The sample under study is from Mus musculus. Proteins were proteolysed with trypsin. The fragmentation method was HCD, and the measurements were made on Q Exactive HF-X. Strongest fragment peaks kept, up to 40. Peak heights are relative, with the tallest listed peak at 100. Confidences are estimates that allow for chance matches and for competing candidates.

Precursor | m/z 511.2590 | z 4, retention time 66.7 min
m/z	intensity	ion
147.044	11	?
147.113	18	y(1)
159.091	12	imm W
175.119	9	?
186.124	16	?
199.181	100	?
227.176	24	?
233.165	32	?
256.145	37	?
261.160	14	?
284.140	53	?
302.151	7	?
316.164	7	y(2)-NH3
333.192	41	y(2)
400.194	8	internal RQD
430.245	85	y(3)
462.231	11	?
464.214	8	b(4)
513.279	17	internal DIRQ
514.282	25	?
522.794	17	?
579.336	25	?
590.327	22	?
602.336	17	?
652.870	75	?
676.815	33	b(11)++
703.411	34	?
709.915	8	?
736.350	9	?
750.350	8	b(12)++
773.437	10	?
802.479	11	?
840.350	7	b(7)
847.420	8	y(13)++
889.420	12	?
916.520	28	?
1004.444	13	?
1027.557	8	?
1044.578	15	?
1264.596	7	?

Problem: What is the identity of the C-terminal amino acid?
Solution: Lysine, written K.

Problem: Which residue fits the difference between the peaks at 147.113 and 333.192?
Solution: Peak-to-peak difference 186.079; matches tryptophan (W), residue mass 186.079.

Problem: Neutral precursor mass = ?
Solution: 2041.007 Da, where the mass equals 4 times (m/z − 1.00728).

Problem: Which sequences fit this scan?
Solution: YGKDFNDIRQDFLPWK
How sure: very high
Further peaks fit a co-eluting peptide: LIFLQNVIKEASR (3+), giving y(1) (175.119), b(2) (227.176), y(4) (462.231), y(5) (590.327), y(6) (703.411), y(7) (802.479), y(8) (916.520), y(9) (1044.578)